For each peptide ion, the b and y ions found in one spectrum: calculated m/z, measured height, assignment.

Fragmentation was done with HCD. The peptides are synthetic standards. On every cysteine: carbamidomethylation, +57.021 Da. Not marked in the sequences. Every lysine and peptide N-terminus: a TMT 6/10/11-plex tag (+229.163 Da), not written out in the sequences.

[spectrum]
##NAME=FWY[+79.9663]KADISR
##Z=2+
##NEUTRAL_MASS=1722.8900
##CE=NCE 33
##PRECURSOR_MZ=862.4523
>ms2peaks
175.1190 = 240 (y1+), 262.1510 = 150 (y2+), 375.2350 = 999 (y3+), 377.2386 = 230 (b1+), 490.2620 = 90 (y4+), 561.2991 = 40 (y5+), 563.3179 = 70 (b2+), 581.2969 = 10 (y7++), 617.8250 = 10 (b5++), 674.3366 = 80 (y8++)
675.3384 = 180 (b6++), 731.8804 = 60 (b7++), 775.3965 = 100 (b8++), 806.3476 = 30 (b3+), 918.5570 = 30 (y6+), 1161.5867 = 20 (y7+), 1163.6055 = 20 (b4+), 1234.6426 = 20 (b5+), 1347.6660 = 50 (y8+), 1349.6696 = 200 (b6+)
1462.7537 = 20 (b7+), 1549.7856 = 20 (b8+)

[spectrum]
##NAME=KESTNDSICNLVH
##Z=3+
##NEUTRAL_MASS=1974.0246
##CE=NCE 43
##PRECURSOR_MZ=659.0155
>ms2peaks
156.0768 = 969 (y1+), 255.1452 = 90 (y2+), 294.2177 = 20 (b1++), 358.7390 = 80 (b2++), 402.2550 = 40 (b3++), 452.7788 = 50 (b4++), 509.8003 = 90 (b5++), 567.3138 = 999 (b6++), 587.4281 = 40 (b1+), 610.8298 = 559 (b7++)
667.3718 = 100 (b8++), 747.3871 = 30 (b9++), 804.4086 = 30 (b10++), 1018.5933 = 10 (b5+), 1133.6202 = 50 (b6+), 1220.6523 = 40 (b7+), 1333.7363 = 10 (b8+)

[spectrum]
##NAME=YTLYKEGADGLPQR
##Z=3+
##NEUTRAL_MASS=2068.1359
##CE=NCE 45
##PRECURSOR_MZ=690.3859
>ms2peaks
175.1190 = 539 (y1+), 303.1775 = 30 (y2+), 393.2336 = 300 (b1+), 400.2303 = 270 (y3+), 494.2812 = 330 (b2+), 513.3143 = 40 (y4+), 564.3469 = 70 (b5++), 570.3358 = 999 (y5+), 607.3653 = 240 (b3+), 628.8682 = 50 (b6++)
650.3646 = 30 (y10++), 657.3789 = 60 (b7++), 685.3628 = 40 (y6+), 692.8975 = 30 (b8++), 731.8962 = 10 (y11++), 750.4109 = 190 (b9++), 756.3999 = 30 (y7+), 770.4286 = 150 (b4+), 778.9217 = 90 (b10++), 813.4213 = 170 (y8+)
942.4639 = 70 (y9+), 1299.7218 = 20 (y10+)

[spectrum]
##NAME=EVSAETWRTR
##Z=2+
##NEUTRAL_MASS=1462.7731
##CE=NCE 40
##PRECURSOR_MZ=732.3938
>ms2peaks
175.1190 = 999 (y1+), 276.1666 = 150 (y2+), 359.2128 = 849 (b1+), 458.2812 = 270 (b2+), 545.3132 = 230 (b3+), 553.2911 = 90 (y9++), 594.8141 = 160 (b8++), 616.3503 = 250 (b4+), 645.3380 = 90 (b9++), 719.3947 = 80 (y5+)
745.3929 = 440 (b5+), 846.4406 = 340 (b6+)

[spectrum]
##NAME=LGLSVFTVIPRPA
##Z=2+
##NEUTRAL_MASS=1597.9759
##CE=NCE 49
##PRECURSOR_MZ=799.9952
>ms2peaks
187.1077 = 999 (y2+), 343.2088 = 50 (y3+), 343.2543 = 529 (b1+), 400.2757 = 719 (b2+), 440.2616 = 430 (y4+), 513.3598 = 490 (b3+), 553.3456 = 90 (y5+), 600.3918 = 809 (b4+), 652.4141 = 70 (y6+), 699.4603 = 679 (b5+)
753.4617 = 40 (y7+), 846.5287 = 420 (b6+), 900.5302 = 60 (y8+), 947.5764 = 280 (b7+), 999.5986 = 40 (y9+), 1046.6448 = 40 (b8+), 1086.6306 = 70 (y10+), 1256.7361 = 100 (y12+)

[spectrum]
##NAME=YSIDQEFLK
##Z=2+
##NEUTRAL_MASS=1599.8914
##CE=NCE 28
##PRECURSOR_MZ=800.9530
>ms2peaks
376.2757 = 490 (y1+), 393.2336 = 400 (b1+), 480.2656 = 220 (b2+), 489.3598 = 200 (y2+), 593.3496 = 180 (b3+), 636.4282 = 300 (y3+), 708.3766 = 999 (b4+), 765.4708 = 130 (y4+), 836.4351 = 100 (b5+), 893.5294 = 669 (y5+)
965.4777 = 240 (b6+), 1008.5563 = 200 (y6+), 1112.5461 = 120 (b7+), 1121.6404 = 80 (y7+), 1208.6724 = 230 (y8+), 1225.6302 = 160 (b8+)

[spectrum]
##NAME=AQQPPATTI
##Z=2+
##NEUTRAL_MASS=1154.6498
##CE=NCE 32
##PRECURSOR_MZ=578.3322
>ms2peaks
132.1019 = 70 (y1+), 233.1496 = 250 (y2+), 301.2073 = 30 (b1+), 334.1973 = 20 (y3+), 405.2344 = 100 (y4+), 429.2659 = 130 (b2+), 502.2871 = 20 (y5+), 557.3245 = 999 (b3+), 599.3399 = 160 (y6+), 654.3773 = 50 (b4+)
822.4671 = 270 (b6+), 923.5148 = 140 (b7+), 1024.5625 = 30 (b8+)